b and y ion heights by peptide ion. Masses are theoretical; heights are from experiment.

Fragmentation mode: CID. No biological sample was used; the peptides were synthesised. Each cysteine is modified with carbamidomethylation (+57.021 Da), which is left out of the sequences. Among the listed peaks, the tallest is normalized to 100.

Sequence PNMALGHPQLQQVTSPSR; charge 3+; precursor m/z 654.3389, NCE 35
212.103 (15) b(2)
262.151 (1) y(2)
274.145 (1) y(5) 2+
343.143 (12) b(3)
359.204 (8) y(3)
361.176 (2) b(7) 2+
387.709 (2) y(7) 2+
414.181 (9) b(4)
446.236 (17) y(4)
473.732 (7) b(9) 2+
508.280 (4) y(9) 2+
527.265 (11) b(5)
530.274 (10) b(10) 2+
547.283 (52) y(5)
584.286 (4) b(6)
594.303 (20) b(11) 2+
620.836 (48) y(11) 2+
646.352 (34) y(6)
658.332 (4) b(12) 2+
689.365 (7) y(12) 2+
707.867 (24) b(13) 2+
717.876 (44) y(13) 2+
721.345 (33) b(7)
758.390 (9) b(14) 2+
774.410 (67) y(7)
774.418 (67) y(14) 2+
801.906 (5) b(15) 2+
809.937 (65) y(15) 2+
818.398 (2) b(8)
875.457 (100) y(16) 2+
893.949 (2) b(17) 2+
902.469 (10) y(8)
932.478 (45) y(17) 2+
946.456 (4) b(9)
1015.553 (4) y(9)
1059.540 (4) b(10)
1143.612 (1) y(10)
1187.599 (4) b(11)
1240.664 (8) y(11)
1315.658 (1) b(12)
1377.723 (1) y(12)
1414.726 (1) b(13)
1515.774 (1) b(14)

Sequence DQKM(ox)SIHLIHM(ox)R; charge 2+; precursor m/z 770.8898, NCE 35
244.093 (3) b(2)
322.154 (5) y(2)
360.173 (1) b(6) 2+
372.188 (4) b(3)
411.724 (1) y(6) 2+
428.703 (1) b(7) 2+
459.213 (28) y(3)
485.245 (1) b(8) 2+
519.223 (4) b(4)
572.297 (19) y(4)
585.300 (9) y(9) 2+
606.255 (2) b(5)
610.316 (1) b(10) 2+
649.347 (34) y(10) 2+
685.381 (20) y(5)
713.376 (100) y(11) 2+
719.339 (10) b(6)
822.440 (36) y(6)
856.398 (13) b(7)
935.524 (6) y(7)
969.482 (15) b(8)
1022.556 (17) y(8)
1082.566 (29) b(9)
1169.592 (11) y(9)
1219.625 (10) b(10)
1297.687 (1) y(10)
1366.661 (4) b(11)

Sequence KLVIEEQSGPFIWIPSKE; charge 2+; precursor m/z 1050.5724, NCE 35
341.255 (1) b(3)
363.187 (3) y(3)
454.339 (4) b(4)
460.240 (80) y(4)
541.298 (1) b(10) 2+
573.324 (19) y(5)
583.381 (5) b(5)
587.319 (1) y(10) 2+
671.374 (1) b(12) 2+
712.424 (5) b(6)
759.385 (18) y(13) 2+
759.404 (18) y(6)
764.414 (3) b(13) 2+
820.956 (1) b(14) 2+
840.483 (8) b(7)
869.482 (1) b(15) 2+
872.488 (5) y(7)
880.449 (1) y(15) 2+
927.515 (10) b(8)
977.046 (1) b(17) 2+
984.536 (7) b(9)
986.525 (3) y(17) 2+
1019.556 (2) y(8)
1081.589 (1) b(10)
1116.609 (7) y(9)
1173.630 (13) y(10)
1228.657 (7) b(11)
1260.662 (12) y(11)
1341.741 (32) b(12)
1388.721 (5) y(12)
1517.763 (8) y(13)
1527.821 (23) b(13)
1640.905 (100) b(14)
1646.806 (7) y(14)
1737.957 (1) b(15)
1759.890 (5) y(15)
1824.990 (1) b(16)
1858.958 (2) y(16)
1972.043 (1) y(17)

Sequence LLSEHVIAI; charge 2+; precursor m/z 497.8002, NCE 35
203.139 (44) y(2)
227.175 (16) b(2)
276.679 (1) y(5) 2+
290.658 (1) b(5) 2+
314.207 (1) b(3)
316.223 (3) y(3)
340.192 (1) b(6) 2+
341.200 (1) y(6) 2+
396.734 (5) b(7) 2+
415.292 (1) y(4)
432.253 (47) b(8) 2+
441.258 (2) y(8) 2+
443.250 (1) b(4)
552.350 (2) y(5)
580.309 (2) b(5)
679.377 (11) b(6)
681.393 (2) y(6)
768.425 (55) y(7)
792.461 (100) b(7)
863.499 (78) b(8)
881.509 (3) y(8)

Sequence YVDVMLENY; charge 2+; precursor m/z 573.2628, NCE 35
182.081 (43) y(1)
263.139 (5) b(2)
296.124 (21) y(2)
378.166 (9) b(3)
425.167 (40) y(3)
477.234 (24) b(4)
538.251 (54) y(4)
608.275 (48) b(5)
669.291 (29) y(5)
721.359 (59) b(6)
768.360 (11) y(6)
850.401 (38) b(7)
883.387 (5) y(7)
964.444 (100) b(8)
982.455 (7) y(8)